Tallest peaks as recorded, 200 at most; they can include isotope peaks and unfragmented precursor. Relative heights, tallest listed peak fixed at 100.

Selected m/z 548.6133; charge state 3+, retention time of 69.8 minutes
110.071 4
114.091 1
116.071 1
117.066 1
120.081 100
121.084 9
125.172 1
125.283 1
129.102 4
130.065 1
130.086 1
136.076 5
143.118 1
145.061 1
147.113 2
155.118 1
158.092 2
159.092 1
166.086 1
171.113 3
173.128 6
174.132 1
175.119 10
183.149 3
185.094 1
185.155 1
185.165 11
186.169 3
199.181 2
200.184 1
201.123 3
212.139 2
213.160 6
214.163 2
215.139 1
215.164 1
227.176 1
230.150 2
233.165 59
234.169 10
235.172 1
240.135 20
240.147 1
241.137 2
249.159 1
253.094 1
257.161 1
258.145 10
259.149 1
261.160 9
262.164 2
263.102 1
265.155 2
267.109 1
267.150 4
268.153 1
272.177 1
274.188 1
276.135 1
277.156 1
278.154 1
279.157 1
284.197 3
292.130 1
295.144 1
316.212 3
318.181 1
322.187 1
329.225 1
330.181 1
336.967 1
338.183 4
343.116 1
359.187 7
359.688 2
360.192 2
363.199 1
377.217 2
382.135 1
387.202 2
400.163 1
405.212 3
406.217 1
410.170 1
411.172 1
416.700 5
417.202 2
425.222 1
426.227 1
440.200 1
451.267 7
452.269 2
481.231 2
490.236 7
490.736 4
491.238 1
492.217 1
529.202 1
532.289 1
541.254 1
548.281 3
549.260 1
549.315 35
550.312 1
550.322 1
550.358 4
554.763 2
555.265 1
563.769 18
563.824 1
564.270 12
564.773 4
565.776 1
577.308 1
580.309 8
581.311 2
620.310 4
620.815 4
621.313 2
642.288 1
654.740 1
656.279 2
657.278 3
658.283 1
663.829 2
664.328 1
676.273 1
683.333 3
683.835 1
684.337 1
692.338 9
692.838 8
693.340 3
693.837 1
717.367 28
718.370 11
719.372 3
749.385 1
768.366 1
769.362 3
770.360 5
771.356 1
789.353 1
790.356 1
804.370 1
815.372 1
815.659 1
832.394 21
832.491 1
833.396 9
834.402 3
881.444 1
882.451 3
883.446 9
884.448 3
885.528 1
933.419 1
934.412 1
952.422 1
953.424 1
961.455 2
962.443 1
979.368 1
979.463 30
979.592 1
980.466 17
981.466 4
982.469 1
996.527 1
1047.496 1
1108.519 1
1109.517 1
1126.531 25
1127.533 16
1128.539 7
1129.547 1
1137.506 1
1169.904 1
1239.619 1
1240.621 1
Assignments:
- y1, 175.119
- y2, 338.183
- y3, 451.267
- y4, 580.309
- y5, 717.367
- y5++, 359.187
- y6, 832.394
- y6++, 416.700
- y7, 979.463
- y7++, 490.236
- y8, 1126.531
- y8++, 563.769
- y9, 1239.619
- y9++, 620.310
- y10++, 663.829
- y11++, 692.338
- b2, 261.160
- b3, 318.181
- b4, 405.212
- y1-NH3, 158.092
- y6-NH3, 815.372
- y7-H2O, 961.455
- y7-NH3, 962.443
- y7-H2O++, 481.231
- y8-H2O, 1108.519
- y8-H2O++, 554.763
- y11-H2O++, 683.333
- b4-H2O, 387.202
- a2, 233.165
- a4, 377.217
- int(GS-CO), 117.066
- int(IG-CO), 143.118
- int(GS), 145.061
- int(IG), 171.113
- int(SI-CO), 173.128
- int(SI), 201.123
- int(IGS-H2O), 240.135
- int(LY-CO), 249.159
- int(DH), 253.094
- int(IGS), 258.145
- int(FD), 263.102
- int(HE), 267.109
- int(FF-CO), 267.150
- int(LY), 277.156
- int(FF), 295.144
- int(DHE), 382.135
- int(FDH), 400.163
- int(FFD), 410.170
- int(FDHE), 529.202
- immonium H, 110.071
- immonium F, 120.081
- immonium Y, 136.076
- immonium F isotope, 121.084
- int(SI-CO) isotope, 174.132
- a2 isotope, 234.169
- a2 2nd isotope, 235.172
- int(IGS-H2O) isotope, 241.137
- int(IGS) isotope, 259.149
- b2 isotope, 262.164
- int(FF-CO) isotope, 268.153
- y5++ isotope, 359.688
- b4 isotope, 406.217
- y6++ isotope, 417.202
- y3 isotope, 452.269
- y7++ isotope, 490.736
- y7++ 2nd isotope, 491.238
- y8-H2O++ isotope, 555.265
- y8++ isotope, 564.270
- y8++ 2nd isotope, 564.773
- y4 isotope, 581.311
- y9++ isotope, 620.815
- y9++ 2nd isotope, 621.313
- y10++ isotope, 664.328
- y11-H2O++ isotope, 683.835
- y11-H2O++ 2nd isotope, 684.337
- y11++ isotope, 692.838
- y11++ 2nd isotope, 693.340
- y11++ 3rd isotope, 693.837
- y5 isotope, 718.370
- y5 2nd isotope, 719.372
- y6 isotope, 833.396
- y6 2nd isotope, 834.402
- y7 isotope, 980.466
- y7 2nd isotope, 981.466
- y7 3rd isotope, 982.469
- y8-H2O isotope, 1109.517
- y8 isotope, 1127.533
- y8 2nd isotope, 1128.539
- y8 3rd isotope, 1129.547
- y9 isotope, 1240.621
Top hit: FIGSIFFDHELYR (99%)
Mods: none; Precursor error: +2.2 ppm; Bonds covered: 11 of 12; Precursor neutral mass: 1642.818 Da; Order taken from the database: F1-I2

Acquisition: Enzyme: trypsin. Spectra from Orbitrap Exploris 480, fragmentation method HCD.